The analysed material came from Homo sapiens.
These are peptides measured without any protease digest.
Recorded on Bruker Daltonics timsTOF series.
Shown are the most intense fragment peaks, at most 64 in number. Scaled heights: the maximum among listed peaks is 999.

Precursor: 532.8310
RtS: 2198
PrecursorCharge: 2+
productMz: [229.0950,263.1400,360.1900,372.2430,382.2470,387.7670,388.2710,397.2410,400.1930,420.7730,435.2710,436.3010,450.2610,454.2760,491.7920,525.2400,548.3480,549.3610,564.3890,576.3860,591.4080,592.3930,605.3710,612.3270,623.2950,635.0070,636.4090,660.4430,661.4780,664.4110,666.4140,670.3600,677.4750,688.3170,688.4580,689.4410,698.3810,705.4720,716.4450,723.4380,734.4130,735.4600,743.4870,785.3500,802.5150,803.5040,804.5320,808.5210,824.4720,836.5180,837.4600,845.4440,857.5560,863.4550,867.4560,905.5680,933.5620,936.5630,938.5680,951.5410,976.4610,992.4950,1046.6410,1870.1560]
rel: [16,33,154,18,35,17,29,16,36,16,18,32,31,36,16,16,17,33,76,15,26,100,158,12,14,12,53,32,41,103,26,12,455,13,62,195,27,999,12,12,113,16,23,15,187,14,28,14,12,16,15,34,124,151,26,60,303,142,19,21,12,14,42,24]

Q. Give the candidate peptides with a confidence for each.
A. KPRPIIPML
Est. probability: 99%

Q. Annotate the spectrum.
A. int. PM = 229.0950, y2 = 263.1400, y3 = 360.1900, b3 = 382.2470, a5 = 564.3890, b5 = 592.3930, a6 = 677.4750, b6-NH3 = 688.4580, b6 = 705.4720, b7 = 802.5150, a8 = 905.5680, b8 = 933.5620, y8 = 936.5630
Apparently also in the isolation window: AEEEGLRLF, 2+, precursor 532.27. Ions: y3 = 435.2710, y4 = 548.3480, y5 = 605.3710, y6 = 734.4130, y7 = 863.4550, y8 = 992.4950